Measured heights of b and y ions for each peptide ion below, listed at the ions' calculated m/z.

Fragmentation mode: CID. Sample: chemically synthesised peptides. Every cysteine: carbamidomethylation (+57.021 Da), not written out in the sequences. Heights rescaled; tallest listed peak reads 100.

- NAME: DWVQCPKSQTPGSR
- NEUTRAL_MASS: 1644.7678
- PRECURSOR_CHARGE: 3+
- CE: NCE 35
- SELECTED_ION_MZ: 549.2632
m/z,Rel. Int.,Annotation
1230.557,1,b10
1129.510,1,b9
1001.451,1,b8
957.511,1,y9
914.419,1,b7
860.458,1,y8
786.324,1,b6
765.878,1,y13 2+
736.335,1,b13 2+
732.363,1,y7
689.271,1,b5
672.838,100,y12 2+
664.309,3,b11 2+
645.331,1,y6
623.304,23,y11 2+
615.782,4,b10 2+
565.258,1,b9 2+
559.275,12,y10 2+
529.241,1,b4
517.273,2,y5
501.229,1,b8 2+
479.259,5,y9 2+
457.713,1,b7 2+
430.733,1,y8 2+
416.225,6,y4
401.182,7,b3
366.685,1,y7 2+
323.169,1,y6 2+
319.172,1,y3
302.114,19,b2
262.151,1,y2
259.140,1,y5 2+
208.616,1,y4 2+
175.119,1,y1
160.090,1,y3 2+

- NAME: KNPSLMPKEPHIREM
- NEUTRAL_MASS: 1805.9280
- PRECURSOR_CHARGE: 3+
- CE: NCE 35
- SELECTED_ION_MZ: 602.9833
m/z,Rel. Int.,Annotation
1267.629,1,y10
1259.656,1,b11
1136.588,7,y9
1122.598,1,b10
1039.535,8,y8
1025.545,5,b9
911.440,6,y7
896.502,3,b8
839.924,86,y14 2+
829.446,8,b14 2+
782.902,100,y13 2+
768.407,2,b7
734.376,8,y12 2+
690.860,6,y11 2+
686.874,3,b12 2+
685.345,5,y5
671.354,7,b6
634.318,7,y10 2+
630.332,4,b11 2+
568.798,12,y9 2+
561.802,3,b10 2+
548.286,17,y4
540.314,5,b5
520.271,15,y8 2+
513.276,9,b9 2+
456.224,4,y7 2+
435.202,5,y3
427.230,1,b4
391.703,26,y6 2+
343.176,5,y5 2+
340.198,1,b3
336.181,1,b6 2+
279.101,2,y2
243.145,4,b2
218.105,1,y3 2+
214.119,1,b4 2+

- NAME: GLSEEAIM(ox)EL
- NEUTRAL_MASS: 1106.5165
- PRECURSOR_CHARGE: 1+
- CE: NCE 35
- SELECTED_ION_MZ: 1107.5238
m/z,Rel. Int.,Annotation
1050.502,1,y9
976.429,100,b9
937.418,12,y8
850.386,6,y7
847.387,47,b8
721.344,9,y6
700.351,60,b7
592.301,11,y5
587.267,19,b6
521.264,15,y4
516.230,3,b5
408.180,12,y3
387.187,2,b4